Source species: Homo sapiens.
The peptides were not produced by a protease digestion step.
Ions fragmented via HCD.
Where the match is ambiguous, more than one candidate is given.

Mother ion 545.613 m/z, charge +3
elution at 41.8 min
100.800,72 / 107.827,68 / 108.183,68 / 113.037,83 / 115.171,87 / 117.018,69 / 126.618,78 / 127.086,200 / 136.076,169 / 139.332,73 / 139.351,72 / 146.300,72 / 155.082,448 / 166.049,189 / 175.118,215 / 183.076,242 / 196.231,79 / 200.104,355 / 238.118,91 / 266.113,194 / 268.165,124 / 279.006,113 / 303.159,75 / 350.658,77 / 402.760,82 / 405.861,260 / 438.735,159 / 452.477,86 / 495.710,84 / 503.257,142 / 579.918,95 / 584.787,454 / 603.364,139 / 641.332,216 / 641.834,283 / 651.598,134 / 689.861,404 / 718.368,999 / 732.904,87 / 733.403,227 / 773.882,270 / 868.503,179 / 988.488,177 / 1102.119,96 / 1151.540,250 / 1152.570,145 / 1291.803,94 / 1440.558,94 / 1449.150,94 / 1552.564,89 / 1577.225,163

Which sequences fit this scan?
1. AQGPLYEQRSTQTR	very strong

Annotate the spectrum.
127.086: internal GP-CO | 136.076: immonium Y | 155.082: internal GP | 175.118: y1 | 183.076: b2-NH3 | 200.104: b2 | 268.165: internal GPL | 438.735: y7++ | 503.257: y8++ | 584.787: y9++ | 641.332: y10++ | 641.834: y10++ isotope | 689.861: y11++ | 718.368: y12++ | 773.882: y13-NH3++ | 988.488: y8-NH3 | 1151.540: y9-NH3

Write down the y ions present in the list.
y1, y7, y8, y9, y10, y11 and y12.